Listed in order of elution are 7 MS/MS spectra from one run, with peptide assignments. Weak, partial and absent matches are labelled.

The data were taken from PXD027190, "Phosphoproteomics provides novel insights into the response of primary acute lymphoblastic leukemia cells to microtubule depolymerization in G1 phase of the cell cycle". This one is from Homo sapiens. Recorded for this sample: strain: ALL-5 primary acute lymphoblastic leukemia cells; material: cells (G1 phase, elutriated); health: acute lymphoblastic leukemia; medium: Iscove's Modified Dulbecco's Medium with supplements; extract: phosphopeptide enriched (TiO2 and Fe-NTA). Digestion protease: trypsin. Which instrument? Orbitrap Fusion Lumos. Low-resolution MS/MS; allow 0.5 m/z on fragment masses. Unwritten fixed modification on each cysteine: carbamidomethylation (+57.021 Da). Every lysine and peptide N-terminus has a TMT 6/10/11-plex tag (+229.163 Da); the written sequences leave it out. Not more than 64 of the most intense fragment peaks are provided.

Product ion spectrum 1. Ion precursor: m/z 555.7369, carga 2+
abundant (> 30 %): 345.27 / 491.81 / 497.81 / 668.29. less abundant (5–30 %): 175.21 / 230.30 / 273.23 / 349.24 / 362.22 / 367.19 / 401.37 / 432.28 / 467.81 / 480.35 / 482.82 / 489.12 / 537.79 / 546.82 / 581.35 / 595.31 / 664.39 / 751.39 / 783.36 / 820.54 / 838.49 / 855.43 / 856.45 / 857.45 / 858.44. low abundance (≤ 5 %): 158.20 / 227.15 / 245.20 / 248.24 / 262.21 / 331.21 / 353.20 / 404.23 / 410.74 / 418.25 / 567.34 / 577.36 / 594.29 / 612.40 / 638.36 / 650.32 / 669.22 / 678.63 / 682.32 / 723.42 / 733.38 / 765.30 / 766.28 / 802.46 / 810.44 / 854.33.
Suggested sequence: DSYSS(ph)SR
Assignment confidence: 65%
Other candidates: DSYS(ph)SSR [30%]
The peaks do not settle the modification site.
Ion assignments under the best match:
mz,ion
175.21,y1 +R
262.21,y2 +S
766.28,y6
345.27,b1 +D
432.28,b2 +S
595.31,b3 +Y
682.32,b4 +S
158.20,y1-NH3
245.20,y2-NH3
331.21,y3-H3PO4
418.25,y4-H3PO4
581.35,y5-H3PO4
668.29,y6-H3PO4
577.36,b3-H2O
664.39,b4-H2O
751.39,b5-H3PO4
838.49,b6-H3PO4
404.23,a2
567.34,a3
546.82,prec-H2O²⁺
669.22,y6-H3PO4 13C

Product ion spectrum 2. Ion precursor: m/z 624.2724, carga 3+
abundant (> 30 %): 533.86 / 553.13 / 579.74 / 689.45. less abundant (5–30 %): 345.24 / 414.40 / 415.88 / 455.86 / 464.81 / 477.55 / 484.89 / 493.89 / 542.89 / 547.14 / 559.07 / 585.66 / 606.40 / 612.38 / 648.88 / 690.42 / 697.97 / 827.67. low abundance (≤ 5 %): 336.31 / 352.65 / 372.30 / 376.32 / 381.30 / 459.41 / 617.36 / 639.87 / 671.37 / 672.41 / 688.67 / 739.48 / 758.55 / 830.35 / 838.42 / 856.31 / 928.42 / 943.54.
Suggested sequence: YSHSGS(ph)SS(ph)PDTK
Assignment confidence: 45%
Other candidates: YSHS(ph)GSSS(ph)PDTK [35%]; YS(ph)HSGSSS(ph)PDTK [5%]; YSHSGSS(ph)S(ph)PDTK [5%]
The peaks do not settle the modification site.
Protein's organism: Homo sapiens
Ion assignments under the best match:
mz,ion
376.32,y1 +K
477.55,y2 +T
689.45,y4 +PD
345.24,y4²⁺
943.54,y6 +SS(ph)
493.89,y11³⁺
617.36,b3 +YSH
381.30,b5²⁺ +SG
928.42,b6 +S(ph)
697.97,b10²⁺
671.37,y4-H2O
758.55,y5-H3PO4
830.35,b6-H3PO4
415.88,b6-H3PO4²⁺
455.86,b6-H2O²⁺
542.89,b8-H3PO4²⁺
648.88,b10-H3PO4²⁺
464.81,b6²⁺ or y10³⁺
547.14,y7-H2O²⁺ or y7-NH3²⁺
672.41,y4-H2O 13C
690.42,y4 13C

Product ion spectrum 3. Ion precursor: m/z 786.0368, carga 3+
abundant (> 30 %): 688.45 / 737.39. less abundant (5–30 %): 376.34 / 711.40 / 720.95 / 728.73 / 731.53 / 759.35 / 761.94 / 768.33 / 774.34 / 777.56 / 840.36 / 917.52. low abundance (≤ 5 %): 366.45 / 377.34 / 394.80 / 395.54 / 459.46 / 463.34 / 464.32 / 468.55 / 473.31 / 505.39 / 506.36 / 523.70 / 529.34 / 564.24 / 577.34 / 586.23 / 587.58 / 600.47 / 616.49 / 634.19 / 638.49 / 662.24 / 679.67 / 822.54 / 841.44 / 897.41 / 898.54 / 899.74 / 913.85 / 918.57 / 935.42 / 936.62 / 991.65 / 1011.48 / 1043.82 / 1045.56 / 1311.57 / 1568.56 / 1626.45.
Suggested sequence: SSS(ph)PTAGPSTEGAEGPEEK
Assignment confidence: 70%
Other candidates: SS(ph)SPTAGPSTEGAEGPEEK [20%]
The peaks do not settle the modification site.
Protein's organism: Homo sapiens
Ion assignments under the best match:
mz,ion
376.34,y1 +K
505.39,y2 +E
731.53,y4 +PE
366.45,y4²⁺
394.80,y5²⁺ +G
917.52,y6 +E
459.46,y6²⁺
638.49,y10²⁺
759.35,y13²⁺ +GPS
840.36,b6
897.41,b7 +G
1311.57,b11
473.31,b3-H3PO4
822.54,b6-H2O
711.40,b13-H2O²⁺
377.34,y1 13C
506.36,y2 13C
841.44,b6 13C
898.54,b7 13C
918.57,y6 13C

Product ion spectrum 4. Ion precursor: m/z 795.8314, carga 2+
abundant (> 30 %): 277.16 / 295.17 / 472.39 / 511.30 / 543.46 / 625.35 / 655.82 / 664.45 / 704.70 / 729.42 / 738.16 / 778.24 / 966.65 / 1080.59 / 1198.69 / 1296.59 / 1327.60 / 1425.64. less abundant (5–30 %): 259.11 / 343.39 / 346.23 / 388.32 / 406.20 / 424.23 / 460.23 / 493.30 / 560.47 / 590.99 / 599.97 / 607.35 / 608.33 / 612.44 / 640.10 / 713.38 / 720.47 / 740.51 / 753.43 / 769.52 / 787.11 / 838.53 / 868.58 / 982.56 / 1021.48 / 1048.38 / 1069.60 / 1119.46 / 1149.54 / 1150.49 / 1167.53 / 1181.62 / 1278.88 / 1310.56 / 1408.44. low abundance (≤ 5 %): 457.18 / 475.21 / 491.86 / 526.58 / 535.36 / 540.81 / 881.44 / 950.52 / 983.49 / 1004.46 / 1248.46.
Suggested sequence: LEAS(ph)QQNSEEM(ox)
Assignment confidence: 99%
Other candidates: none close
Monoisotopic mass: 1589.6483 Da; Protein's organism: Homo sapiens
Ion assignments:
mz,ion
295.17,y2 +EM(ox)
424.23,y3 +E
511.30,y4 +S
625.35,y5 +N
753.43,y6 +Q
881.44,y7 +Q
1048.38,y8 +S(ph)
1119.46,y9 +A
1248.46,y10 +E
343.39,b1 +L
472.39,b2 +E
543.46,b3 +A
838.53,b5 +S(ph)Q
966.65,b6 +Q
1080.59,b7 +N
1167.53,b8 +S
1296.59,b9 +E
1425.64,b10 +E
277.16,y2-H2O
406.20,y3-H2O
493.30,y4-H2O
607.35,y5-H2O
608.33,y5-NH3
950.52,y8-H3PO4
1021.48,y9-H3PO4
612.44,b4-H3PO4
740.51,b5-H3PO4
868.58,b6-H3PO4
982.56,b7-H3PO4
1069.60,b8-H3PO4
1149.54,b8-H2O
1198.69,b9-H3PO4
787.11,prec-H2O²⁺
983.49,b7-H3PO4 13C

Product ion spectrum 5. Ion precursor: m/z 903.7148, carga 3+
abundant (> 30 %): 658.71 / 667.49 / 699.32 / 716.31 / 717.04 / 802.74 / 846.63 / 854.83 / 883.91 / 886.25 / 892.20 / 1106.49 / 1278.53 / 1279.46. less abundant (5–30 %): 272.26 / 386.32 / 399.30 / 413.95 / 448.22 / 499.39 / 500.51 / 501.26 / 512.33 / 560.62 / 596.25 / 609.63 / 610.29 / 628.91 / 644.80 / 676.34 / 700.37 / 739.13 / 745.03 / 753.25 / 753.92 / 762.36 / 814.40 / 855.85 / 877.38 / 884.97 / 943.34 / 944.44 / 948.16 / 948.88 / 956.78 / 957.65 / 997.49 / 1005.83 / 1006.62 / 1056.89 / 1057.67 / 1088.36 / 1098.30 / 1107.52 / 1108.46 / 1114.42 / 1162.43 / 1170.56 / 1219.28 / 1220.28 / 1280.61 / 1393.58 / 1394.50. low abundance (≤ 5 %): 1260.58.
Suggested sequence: GRSSESS(ph)CGVDGDYEDAELNPR
Assignment confidence: 30%
Other candidates: GRSS(ph)ESSCGVDGDYEDAELNPR [30%]; GRSSES(ph)SCGVDGDYEDAELNPR [25%]; GRS(ph)SESSCGVDGDYEDAELNPR [15%]
The peaks do not settle the modification site.
Protein's organism: Homo sapiens
Ion assignments under the best match:
mz,ion
272.26,y2 +PR
386.32,y3 +N
499.39,y4 +L
699.32,y6 +AE
814.40,y7 +D
943.34,y8 +E
1106.49,y9 +Y
1278.53,y11 +GD
1393.58,y12 +D
658.71,b10²⁺
716.31,b11²⁺ +D
745.03,b12²⁺ +G
802.74,b13²⁺ +D
883.91,b14²⁺ +Y
948.16,b15²⁺ +E
1005.83,b16²⁺ +D
1162.43,b19²⁺ +AEL
1260.58,y11-H2O
512.33,b3-H2O
560.62,b9-H3PO4²⁺
667.49,b11-H3PO4²⁺
753.25,b13-H3PO4²⁺
956.78,b16-H3PO4²⁺
1056.89,b18-H3PO4²⁺
1170.56,b20-H3PO4²⁺
609.63,b10-H3PO4²⁺ or b9²⁺
1219.28,b21-H3PO4²⁺ or b20²⁺
500.51,y4 13C
700.37,y6 13C
944.44,y8 13C
1107.52,y9 13C
1279.46,y11 13C
1394.50,y12 13C

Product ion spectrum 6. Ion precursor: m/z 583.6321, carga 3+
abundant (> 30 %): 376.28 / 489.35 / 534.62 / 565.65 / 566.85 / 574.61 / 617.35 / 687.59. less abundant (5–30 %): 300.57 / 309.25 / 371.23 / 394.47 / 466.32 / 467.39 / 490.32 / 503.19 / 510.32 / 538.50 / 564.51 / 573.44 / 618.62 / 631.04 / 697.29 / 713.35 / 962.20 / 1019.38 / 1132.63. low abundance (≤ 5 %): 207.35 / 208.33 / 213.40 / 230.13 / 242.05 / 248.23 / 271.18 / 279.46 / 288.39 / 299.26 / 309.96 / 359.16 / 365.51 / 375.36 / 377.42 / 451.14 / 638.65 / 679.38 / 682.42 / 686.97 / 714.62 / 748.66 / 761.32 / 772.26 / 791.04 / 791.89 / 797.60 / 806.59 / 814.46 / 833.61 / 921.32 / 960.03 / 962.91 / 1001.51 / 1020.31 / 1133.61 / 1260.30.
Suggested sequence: EEELGEYYMK
Assignment confidence: 99%
Other candidates: none close
Monoisotopic mass: 1747.8744 Da; Protein's organism: Homo sapiens
Ion assignments:
mz,ion
376.28,y1 +K
1019.38,y6
510.32,y6²⁺
1132.63,y7 +L
631.04,y8²⁺ +E
617.35,b3 +EEE
309.25,b3²⁺
394.47,b5²⁺ +LG
687.59,b9²⁺
489.35,y2-H2O
377.42,y1 13C
490.32,y2-H2O 13C
1020.31,y6 13C
1133.61,y7 13C

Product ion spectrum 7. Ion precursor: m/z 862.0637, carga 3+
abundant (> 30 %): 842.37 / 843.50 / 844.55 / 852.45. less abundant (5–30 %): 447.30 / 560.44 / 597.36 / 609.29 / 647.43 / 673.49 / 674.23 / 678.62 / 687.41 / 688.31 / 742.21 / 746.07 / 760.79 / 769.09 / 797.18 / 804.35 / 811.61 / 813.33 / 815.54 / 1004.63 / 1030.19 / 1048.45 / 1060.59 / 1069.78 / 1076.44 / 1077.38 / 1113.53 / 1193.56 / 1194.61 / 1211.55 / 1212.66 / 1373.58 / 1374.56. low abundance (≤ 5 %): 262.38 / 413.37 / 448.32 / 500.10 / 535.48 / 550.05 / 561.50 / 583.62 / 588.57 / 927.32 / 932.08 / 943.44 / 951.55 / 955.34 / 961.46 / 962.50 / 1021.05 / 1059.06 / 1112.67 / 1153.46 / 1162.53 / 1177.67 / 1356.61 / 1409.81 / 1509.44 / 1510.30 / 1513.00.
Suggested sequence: FQSDS(ph)SSYPTVDSNSLLGQSR
Assignment confidence: 40%
Other candidates: FQS(ph)DSSSYPTVDSNSLLGQSR [35%]; FQSDSS(ph)SYPTVDSNSLLGQSR [15%]
The peaks do not settle the modification site.
Protein's organism: Homo sapiens
Ion assignments under the best match:
mz,ion
262.38,y2 +SR
447.30,y4 +GQ
560.44,y5 +L
673.49,y6 +L
1076.44,y10
588.57,y11²⁺ +V
1373.58,y13 +PT
687.41,y13²⁺
769.09,y14²⁺ +Y
1048.45,b7
1211.55,b8 +Y
1409.81,b10 +PT
1069.78,b17²⁺
678.62,y13-H2O²⁺
1113.53,b8-H3PO4
1193.56,b8-H2O
746.07,b11-H2O²⁺
1060.59,b17-H2O²⁺
760.79,y7 or y14-NH3²⁺
448.32,y4 13C
561.50,y5 13C
1077.38,y10 13C
1212.66,b8 13C